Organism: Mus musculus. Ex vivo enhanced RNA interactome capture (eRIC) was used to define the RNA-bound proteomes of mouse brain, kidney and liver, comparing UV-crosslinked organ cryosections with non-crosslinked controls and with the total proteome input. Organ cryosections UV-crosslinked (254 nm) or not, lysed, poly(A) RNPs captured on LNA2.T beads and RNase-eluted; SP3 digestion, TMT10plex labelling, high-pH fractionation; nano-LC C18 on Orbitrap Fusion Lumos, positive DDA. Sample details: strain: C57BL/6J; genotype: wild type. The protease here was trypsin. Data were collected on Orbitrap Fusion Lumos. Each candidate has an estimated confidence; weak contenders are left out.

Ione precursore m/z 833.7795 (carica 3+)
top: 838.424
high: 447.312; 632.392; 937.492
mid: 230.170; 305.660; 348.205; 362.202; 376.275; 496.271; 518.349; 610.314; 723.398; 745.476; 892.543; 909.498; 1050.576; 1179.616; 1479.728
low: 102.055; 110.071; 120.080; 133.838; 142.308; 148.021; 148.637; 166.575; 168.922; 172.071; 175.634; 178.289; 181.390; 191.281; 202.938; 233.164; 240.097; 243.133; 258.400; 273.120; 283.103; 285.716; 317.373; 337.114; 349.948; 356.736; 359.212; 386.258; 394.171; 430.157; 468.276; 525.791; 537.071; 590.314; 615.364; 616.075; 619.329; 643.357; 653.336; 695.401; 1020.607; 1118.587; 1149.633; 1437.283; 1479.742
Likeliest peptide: (tmt)-EHNIDVLEGNEQFINAAK(tmt) (prob. 99%)
Molecular formula: C104[13C]8H177N27[15N]2O35
Calculated monoisotopic mass: 2498.3171 Da
Mass error: -0.2 ppm
Explained intensity: 84%
Protein match: Trypsin (P00761)
Protein positions: 60-77
Species: Sus scrofa
Precursor neutral mass: 2498.317 Da
Specificity: one end was not made by the enzyme
Residues the ladder does not order: G9-E11
Ion assignments: {"102.055": "imm E", "110.071": "imm H", "120.080": "imm F", "172.071": "internal-GN", "230.170": "intact tag", "243.133": "internal-LE", "305.660": "b3²⁺", "359.212": "b1", "362.202": "b4²⁺", "376.275": "y1", "430.157": "internal-EGNE", "447.312": "y2", "468.276": "a2", "496.271": "b2", "518.349": "y3", "525.791": "b7²⁺", "590.314": "b8²⁺", "610.314": "b3", "615.364": "y4-NH3", "632.392": "y4", "695.401": "a4", "723.398": "b4", "745.476": "y5", "838.424": "b5", "892.543": "y6", "909.498": "a6", "937.492": "b6", "1020.607": "y7", "1050.576": "b7", "1179.616": "b8", "1479.728": "b11"}